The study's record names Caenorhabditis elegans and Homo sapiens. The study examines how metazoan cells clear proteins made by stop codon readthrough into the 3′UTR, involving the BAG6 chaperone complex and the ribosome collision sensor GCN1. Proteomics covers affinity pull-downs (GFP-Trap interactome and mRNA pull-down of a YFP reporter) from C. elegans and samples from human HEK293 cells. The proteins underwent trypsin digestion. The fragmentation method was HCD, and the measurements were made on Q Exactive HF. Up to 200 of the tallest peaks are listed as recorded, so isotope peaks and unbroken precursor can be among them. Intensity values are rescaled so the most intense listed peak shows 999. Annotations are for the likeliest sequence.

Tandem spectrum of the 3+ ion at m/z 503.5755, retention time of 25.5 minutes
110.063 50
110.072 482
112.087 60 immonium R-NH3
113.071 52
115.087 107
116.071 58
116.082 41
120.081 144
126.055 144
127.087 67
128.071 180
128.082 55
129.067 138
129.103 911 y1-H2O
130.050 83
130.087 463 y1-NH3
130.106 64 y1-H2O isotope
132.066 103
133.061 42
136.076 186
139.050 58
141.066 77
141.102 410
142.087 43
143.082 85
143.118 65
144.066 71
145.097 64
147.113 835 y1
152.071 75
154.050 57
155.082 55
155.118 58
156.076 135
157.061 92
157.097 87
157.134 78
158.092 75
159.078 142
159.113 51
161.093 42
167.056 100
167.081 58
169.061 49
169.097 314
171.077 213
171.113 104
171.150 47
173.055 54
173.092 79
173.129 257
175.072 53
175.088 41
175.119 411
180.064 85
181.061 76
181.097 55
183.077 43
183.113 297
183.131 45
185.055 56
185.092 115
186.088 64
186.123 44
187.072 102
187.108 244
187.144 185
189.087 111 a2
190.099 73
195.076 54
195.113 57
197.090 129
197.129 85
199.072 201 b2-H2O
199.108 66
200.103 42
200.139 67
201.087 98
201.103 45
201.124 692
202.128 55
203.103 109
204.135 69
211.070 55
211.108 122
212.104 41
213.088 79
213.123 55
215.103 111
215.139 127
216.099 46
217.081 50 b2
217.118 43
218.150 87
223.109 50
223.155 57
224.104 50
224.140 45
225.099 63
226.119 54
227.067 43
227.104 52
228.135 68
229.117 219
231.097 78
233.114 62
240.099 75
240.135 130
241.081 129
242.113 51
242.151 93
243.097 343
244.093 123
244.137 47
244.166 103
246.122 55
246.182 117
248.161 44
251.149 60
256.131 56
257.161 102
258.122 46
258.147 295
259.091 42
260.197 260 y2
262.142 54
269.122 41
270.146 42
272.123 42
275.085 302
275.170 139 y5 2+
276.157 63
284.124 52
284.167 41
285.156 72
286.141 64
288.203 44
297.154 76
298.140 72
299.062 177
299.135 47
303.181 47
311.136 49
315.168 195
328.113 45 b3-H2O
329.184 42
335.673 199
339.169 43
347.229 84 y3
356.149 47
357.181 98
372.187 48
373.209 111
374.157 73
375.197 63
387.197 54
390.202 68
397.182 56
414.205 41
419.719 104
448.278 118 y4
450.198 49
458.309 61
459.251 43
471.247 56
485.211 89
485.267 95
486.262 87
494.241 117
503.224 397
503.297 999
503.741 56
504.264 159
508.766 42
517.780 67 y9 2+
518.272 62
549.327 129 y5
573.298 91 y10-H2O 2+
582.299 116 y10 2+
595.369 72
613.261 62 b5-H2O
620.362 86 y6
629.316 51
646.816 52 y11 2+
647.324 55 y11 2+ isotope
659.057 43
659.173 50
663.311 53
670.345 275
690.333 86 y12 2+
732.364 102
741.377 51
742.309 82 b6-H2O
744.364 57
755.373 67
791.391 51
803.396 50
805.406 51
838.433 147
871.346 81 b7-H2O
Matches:
  ESEEREEATTSLK (confident, 99%)
Modified residues: none
Molecular formula: C60H101N17O28
Error: +3.0 ppm
Backbone bonds with an ion: 10 of 12
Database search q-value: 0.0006
Organism: Caenorhabditis elegans
Observed mass: 1507.705 Da
Order not shown by the fragments: R5-E7